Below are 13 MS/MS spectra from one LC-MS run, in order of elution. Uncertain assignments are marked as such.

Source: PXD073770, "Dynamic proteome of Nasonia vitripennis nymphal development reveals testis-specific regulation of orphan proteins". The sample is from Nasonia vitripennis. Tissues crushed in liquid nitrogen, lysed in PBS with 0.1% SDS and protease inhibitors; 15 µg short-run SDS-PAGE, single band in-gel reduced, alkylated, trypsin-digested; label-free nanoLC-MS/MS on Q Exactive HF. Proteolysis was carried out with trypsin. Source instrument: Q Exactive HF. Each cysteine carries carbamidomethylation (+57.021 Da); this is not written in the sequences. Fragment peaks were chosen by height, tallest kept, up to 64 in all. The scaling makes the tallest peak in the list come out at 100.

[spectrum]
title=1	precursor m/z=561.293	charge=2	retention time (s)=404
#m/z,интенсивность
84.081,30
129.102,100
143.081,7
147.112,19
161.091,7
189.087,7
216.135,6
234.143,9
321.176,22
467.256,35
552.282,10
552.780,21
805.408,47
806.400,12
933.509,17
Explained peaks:
mz,ion
129.102,y1-H2O
805.408,y7
467.256,y8²⁺
84.081,imm. K-NH3
321.176,y3
552.780,precursor-NH3²⁺
147.112,y1
933.509,y8
552.282,precursor-H2O²⁺
234.143,y2
161.091,a2
189.087,b2
216.135,y2-H2O
ID: STKNELQSSK (90%)
Molecular formula: C45H80N14O19; Matched intensity: 94%; Observed mass: 1120.571 Da

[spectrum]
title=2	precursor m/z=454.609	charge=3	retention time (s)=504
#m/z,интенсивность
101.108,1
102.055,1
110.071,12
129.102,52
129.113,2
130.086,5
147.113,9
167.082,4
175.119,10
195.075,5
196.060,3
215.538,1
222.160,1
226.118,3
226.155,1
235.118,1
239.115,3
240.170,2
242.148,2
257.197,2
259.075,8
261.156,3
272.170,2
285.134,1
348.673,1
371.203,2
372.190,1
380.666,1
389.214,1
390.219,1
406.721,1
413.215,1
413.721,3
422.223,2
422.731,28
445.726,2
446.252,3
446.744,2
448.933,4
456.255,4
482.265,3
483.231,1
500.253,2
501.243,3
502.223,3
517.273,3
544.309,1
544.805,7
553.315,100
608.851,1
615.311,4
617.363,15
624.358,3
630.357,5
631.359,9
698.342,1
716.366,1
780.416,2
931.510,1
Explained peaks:
mz,ion
553.315,y9²⁺
129.102,b2²⁺
617.363,y10²⁺
110.071,imm. H
175.119,y1
544.805,y9-NH3²⁺
448.933,precursor-NH3³⁺
624.358,y5
257.197,b2
129.113,imm. R
240.170,b2-NH3
101.108,a1
226.155,internal KP
608.851,y10-NH3²⁺
544.309,y9-H2O²⁺
ID: KKPLRDQHAIR (65%); else something unlisted (35%)
Observed mass: 1360.805 Da

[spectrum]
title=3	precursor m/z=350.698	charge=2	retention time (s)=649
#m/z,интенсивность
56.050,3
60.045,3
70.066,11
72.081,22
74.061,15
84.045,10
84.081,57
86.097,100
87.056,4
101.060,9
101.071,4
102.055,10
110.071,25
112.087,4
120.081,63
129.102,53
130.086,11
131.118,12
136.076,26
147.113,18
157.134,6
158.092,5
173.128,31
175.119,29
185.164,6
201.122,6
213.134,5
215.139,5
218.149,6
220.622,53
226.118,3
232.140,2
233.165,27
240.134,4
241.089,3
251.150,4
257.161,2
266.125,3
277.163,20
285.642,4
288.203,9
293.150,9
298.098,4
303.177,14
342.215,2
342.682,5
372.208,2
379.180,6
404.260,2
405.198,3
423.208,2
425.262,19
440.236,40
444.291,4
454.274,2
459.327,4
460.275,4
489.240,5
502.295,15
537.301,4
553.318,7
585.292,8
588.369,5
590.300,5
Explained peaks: -
ID: unidentified
Observed mass: 699.381 Da

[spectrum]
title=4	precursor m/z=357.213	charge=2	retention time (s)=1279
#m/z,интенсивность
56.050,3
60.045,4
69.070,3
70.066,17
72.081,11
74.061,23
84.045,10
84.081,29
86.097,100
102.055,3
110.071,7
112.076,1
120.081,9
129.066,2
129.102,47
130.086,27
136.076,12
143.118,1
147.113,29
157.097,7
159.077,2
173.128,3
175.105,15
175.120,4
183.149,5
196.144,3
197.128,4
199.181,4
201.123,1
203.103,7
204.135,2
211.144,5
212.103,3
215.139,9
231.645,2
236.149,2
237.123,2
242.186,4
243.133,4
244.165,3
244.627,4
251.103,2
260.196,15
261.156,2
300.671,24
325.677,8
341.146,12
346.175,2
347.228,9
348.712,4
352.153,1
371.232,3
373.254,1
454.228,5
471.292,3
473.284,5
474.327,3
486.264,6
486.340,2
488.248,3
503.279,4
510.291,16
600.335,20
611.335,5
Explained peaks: -
ID: no confident match
Observed mass: 712.411 Da

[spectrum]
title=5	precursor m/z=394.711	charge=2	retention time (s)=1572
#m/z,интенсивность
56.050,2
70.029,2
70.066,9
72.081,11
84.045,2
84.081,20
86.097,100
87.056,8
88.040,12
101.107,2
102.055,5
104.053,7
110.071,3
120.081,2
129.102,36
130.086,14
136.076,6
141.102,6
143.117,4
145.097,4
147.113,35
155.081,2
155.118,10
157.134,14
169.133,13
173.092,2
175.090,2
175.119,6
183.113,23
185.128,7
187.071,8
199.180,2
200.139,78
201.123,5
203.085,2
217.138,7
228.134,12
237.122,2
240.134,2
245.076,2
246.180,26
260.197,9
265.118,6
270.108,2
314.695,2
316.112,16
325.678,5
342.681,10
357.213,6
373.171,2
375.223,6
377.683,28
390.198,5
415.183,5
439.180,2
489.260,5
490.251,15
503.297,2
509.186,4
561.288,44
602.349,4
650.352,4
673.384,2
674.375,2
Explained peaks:
mz,ion
86.097,imm. L/I
200.139,a2
561.288,y5
129.102,y1-H2O
147.113,y1
246.180,y2
84.081,imm. K-NH3
316.112,internal ADE
490.251,y4
130.086,y1-NH3
157.134,internal LA-CO
88.040,imm. D
228.134,b2
72.081,imm. V
87.056,a1
187.071,internal AD
185.128,internal LA
375.223,y3
357.213,y3-H2O
102.055,imm. E
415.183,internal ADEV
84.045,imm. E-H2O
245.076,internal DE
101.107,imm. K
674.375,y6
ID: NLADEVK (95%)
Molecular formula: C33H57N9O13; Matched intensity: 69%; Observed mass: 787.407 Da

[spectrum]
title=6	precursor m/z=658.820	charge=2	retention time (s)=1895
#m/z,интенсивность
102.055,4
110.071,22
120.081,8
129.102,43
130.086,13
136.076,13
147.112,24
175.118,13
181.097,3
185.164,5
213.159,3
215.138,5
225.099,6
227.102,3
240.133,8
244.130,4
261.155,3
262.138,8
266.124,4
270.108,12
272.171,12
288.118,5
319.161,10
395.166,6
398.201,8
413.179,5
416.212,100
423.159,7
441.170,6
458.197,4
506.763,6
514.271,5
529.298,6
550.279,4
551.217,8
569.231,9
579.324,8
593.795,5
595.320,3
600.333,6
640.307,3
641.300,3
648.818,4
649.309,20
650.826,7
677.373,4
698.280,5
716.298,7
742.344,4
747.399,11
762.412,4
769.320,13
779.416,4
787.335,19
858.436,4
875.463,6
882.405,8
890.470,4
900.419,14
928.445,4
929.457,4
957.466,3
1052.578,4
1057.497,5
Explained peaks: -
ID: unknown
Observed mass: 1315.625 Da

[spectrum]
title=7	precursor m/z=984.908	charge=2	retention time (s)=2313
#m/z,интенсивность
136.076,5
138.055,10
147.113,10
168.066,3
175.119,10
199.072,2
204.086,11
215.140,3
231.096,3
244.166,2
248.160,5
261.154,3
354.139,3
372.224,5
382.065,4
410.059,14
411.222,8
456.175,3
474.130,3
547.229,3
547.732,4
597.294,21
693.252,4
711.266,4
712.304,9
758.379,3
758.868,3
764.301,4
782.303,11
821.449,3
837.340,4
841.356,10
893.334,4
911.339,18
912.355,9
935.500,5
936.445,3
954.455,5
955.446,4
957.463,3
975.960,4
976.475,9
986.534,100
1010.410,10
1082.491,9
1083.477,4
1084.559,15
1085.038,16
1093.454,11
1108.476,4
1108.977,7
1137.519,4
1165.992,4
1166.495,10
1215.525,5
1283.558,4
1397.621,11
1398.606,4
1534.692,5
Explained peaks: -
ID: not identified
Observed mass: 1967.801 Da

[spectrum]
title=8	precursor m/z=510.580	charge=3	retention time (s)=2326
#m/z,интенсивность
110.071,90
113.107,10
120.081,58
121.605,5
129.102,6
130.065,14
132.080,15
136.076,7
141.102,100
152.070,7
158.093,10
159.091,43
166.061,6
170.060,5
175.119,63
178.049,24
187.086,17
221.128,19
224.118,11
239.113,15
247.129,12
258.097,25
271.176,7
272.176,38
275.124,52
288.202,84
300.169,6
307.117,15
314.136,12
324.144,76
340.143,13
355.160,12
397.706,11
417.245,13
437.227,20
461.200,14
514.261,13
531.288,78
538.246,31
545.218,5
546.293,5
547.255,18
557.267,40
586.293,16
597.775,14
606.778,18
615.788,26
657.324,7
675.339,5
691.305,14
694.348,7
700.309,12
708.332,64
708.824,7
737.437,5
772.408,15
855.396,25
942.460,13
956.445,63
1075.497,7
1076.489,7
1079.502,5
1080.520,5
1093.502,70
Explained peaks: -
ID: unidentified
Observed mass: 1528.718 Da

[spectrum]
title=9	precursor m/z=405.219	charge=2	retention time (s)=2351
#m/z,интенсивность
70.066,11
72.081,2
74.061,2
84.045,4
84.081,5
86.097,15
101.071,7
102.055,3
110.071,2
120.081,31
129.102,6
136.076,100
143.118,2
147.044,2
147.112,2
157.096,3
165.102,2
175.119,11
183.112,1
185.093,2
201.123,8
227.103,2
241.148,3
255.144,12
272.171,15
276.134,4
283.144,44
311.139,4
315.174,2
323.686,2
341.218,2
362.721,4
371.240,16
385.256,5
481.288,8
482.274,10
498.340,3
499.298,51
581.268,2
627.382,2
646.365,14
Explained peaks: -
ID: no peptide assigned
Observed mass: 808.423 Da

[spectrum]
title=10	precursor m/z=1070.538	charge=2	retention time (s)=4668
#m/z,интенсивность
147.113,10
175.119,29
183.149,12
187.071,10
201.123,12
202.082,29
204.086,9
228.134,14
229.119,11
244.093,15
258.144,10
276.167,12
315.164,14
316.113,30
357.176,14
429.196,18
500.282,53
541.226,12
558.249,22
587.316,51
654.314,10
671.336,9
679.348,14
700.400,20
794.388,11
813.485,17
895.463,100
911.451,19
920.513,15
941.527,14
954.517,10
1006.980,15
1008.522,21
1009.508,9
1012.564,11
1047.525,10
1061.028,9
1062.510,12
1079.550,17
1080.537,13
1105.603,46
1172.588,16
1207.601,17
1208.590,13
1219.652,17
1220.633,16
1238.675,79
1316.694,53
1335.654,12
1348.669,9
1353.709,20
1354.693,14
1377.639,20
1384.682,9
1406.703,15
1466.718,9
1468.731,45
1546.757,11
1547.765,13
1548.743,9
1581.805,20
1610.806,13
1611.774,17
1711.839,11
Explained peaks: -
ID: no reliable match
Observed mass: 2139.061 Da

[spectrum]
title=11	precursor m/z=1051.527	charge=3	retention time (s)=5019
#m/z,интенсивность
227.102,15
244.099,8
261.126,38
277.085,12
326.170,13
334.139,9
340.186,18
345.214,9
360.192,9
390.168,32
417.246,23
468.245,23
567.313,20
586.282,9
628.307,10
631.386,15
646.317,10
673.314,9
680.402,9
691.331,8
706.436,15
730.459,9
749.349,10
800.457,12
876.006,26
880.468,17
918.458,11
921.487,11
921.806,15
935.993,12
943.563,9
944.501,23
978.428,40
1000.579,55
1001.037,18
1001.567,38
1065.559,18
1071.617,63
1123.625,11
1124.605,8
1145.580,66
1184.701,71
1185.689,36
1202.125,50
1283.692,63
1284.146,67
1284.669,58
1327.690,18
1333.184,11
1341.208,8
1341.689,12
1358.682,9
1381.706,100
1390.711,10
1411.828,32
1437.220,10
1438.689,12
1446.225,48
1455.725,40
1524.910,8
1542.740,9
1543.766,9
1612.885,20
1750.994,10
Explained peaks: -
ID: not identified
Observed mass: 3151.559 Da
A peptide near this m/z would explain some peaks: STYPELQVIAGNVVTIAQAK, charge 2, m/z 1051.59; its peaks: y4 417.246, b6 691.331, b8 918.458, y9 943.563, y10 1000.579, y11 1071.617, y12 1184.701, y14 1411.828, y15 1524.910

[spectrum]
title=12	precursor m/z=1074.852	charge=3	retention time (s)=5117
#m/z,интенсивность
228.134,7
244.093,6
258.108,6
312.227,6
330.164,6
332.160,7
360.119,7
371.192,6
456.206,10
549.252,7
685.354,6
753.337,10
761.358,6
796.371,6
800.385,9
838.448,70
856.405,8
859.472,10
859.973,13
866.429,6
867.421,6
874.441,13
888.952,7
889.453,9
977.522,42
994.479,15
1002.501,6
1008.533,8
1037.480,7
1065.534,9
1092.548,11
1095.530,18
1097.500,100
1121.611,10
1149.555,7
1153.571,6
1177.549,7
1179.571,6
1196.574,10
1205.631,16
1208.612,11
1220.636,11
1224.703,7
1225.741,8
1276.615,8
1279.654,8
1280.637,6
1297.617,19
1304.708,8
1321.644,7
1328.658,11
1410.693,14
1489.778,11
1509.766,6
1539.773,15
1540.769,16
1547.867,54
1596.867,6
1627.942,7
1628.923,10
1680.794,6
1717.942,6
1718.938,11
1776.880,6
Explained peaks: -
ID: unidentified
Observed mass: 3221.534 Da
A peptide near this m/z would explain some peaks: MKETAEAYLGMTVTNAVITVPAYFNDSQR, charge 3, m/z 1074.19; its peaks: y9 1097.500, y10 1196.574, y11 1297.617, y12 1410.693, y13 1509.766

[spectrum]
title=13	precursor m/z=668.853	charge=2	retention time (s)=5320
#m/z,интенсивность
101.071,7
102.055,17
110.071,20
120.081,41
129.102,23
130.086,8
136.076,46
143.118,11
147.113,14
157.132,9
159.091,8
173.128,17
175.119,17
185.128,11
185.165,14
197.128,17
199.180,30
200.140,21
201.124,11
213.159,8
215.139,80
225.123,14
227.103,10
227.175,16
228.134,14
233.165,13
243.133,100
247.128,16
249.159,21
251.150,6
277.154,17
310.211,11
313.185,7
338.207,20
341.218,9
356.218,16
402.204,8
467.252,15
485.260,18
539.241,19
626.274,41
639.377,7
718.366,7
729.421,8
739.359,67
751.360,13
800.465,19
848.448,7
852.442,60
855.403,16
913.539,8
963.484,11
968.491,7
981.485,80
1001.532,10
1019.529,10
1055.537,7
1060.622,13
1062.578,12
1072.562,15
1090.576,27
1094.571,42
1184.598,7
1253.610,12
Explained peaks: -
ID: unidentified
Observed mass: 1335.691 Da